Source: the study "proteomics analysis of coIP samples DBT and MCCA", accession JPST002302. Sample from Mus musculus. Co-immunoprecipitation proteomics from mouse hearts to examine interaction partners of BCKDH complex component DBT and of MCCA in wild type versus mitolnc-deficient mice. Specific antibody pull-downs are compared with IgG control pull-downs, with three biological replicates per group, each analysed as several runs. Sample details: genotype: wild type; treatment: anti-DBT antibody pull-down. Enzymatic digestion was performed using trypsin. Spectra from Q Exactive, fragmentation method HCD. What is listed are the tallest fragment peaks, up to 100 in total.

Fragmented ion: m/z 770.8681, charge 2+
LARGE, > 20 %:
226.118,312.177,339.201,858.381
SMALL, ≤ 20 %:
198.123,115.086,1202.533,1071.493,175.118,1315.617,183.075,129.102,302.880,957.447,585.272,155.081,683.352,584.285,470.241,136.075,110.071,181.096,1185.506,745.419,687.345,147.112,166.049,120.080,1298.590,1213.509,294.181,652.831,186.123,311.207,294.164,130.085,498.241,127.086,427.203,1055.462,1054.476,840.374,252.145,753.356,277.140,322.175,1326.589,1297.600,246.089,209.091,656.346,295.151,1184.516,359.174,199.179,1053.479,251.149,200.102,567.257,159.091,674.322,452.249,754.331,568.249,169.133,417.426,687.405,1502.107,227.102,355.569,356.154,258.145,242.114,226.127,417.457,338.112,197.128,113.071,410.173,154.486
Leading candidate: (+26.02)-AQIMNVSWSADHR - 0.85; alternatively something else - 0.15
Modifications: an acetaldehyde adduct on the N-terminus
Calculated mass: 1539.7252 Da
Mass error: -2.3 ppm
From protein: Lipoamide acyltransferase component of branched-chain alpha-keto acid dehydrogenase complex, mitochondrial (Dbt, P53395)
Protein positions: 441-453
Protein's organism: Mus musculus
Measured neutral mass: 1539.722 Da
Order not fixed by the main ion series: A1-Q2, S7-W8
Marked peaks: b2 226.118, y2 312.177, b3 339.201, y7 858.381, a2 198.123, y10 1202.533, y9 1071.493, y1 175.118, y11 1315.617, y8 957.447, y5 585.272, b6 683.352, b5 584.285, b4 470.241, Imm-H 110.071, y10-17 1185.506, y11-17 1298.590, a3 311.207, y2-18 294.164, y4 498.241, y3 427.203, y9-18 iso1 1054.476, y7-18 840.374, b7-17 753.356, b3-17 322.175, y11-18 1297.600, internal MN 246.089, b2-17 209.091, y2-17 295.151, y10-18 1184.516, internal IMN 359.174, y9-18 1053.479, b5-17 567.257, Imm-W 159.091, y6-17 754.331, y5-17 568.249, y3-17 410.173